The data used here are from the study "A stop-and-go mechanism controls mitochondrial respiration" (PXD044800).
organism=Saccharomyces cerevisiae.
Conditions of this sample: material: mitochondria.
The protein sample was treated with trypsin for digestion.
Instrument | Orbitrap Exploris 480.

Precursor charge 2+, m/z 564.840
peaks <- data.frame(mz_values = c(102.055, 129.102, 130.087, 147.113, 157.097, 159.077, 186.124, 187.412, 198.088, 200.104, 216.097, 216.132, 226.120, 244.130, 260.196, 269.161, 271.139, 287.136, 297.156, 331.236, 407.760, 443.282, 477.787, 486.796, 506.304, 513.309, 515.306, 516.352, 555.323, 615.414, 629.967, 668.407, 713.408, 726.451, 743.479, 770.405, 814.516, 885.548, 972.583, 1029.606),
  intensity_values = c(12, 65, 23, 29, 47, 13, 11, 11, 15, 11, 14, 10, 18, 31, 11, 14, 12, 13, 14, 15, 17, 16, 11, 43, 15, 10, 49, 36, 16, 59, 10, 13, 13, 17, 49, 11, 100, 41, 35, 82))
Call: VGSAAQVK[+57.0215]ALK
ID confidence: 0.90
Other contenders: none close
Modified residues: carbamidomethylation on K8 | Elemental formula: C49H89N15O15 | Monoisotopic mass: 1127.6663 Da | Intensity explained: 88% | Backbone bonds with an ion: 10 of 10 | Protein: ATP synthase subunit alpha, mitochondrial (ATP1, P07251) | Taxon: Saccharomyces cerevisiae | Precursor neutral mass: 1127.665 Da
Assigned peaks: [(129.102, "a2"), (130.087, "y1-NH3"), (147.113, "y1"), (157.097, "b2"), (159.077, "internal-SA"), (198.088, "internal-GSA-H2O"), (200.104, "internal-AQ"), (216.097, "internal-GSA"), (216.132, "a3"), (226.120, "b3-H2O"), (244.130, "b3"), (260.196, "y2"), (271.139, "internal-AAQ"), (287.136, "internal-GSAA"), (297.156, "b4-H2O"), (331.236, "y3"), (407.760, "y7++"), (443.282, "y8++"), (477.787, "y9-H2O++"), (486.796, "y9++"), (506.304, "y10-H2O++"), (515.306, "y10++"), (516.352, "y4"), (615.414, "y5"), (726.451, "y6-NH3"), (743.479, "y6"), (814.516, "y7"), (885.548, "y8"), (972.583, "y9"), (1029.606, "y10")]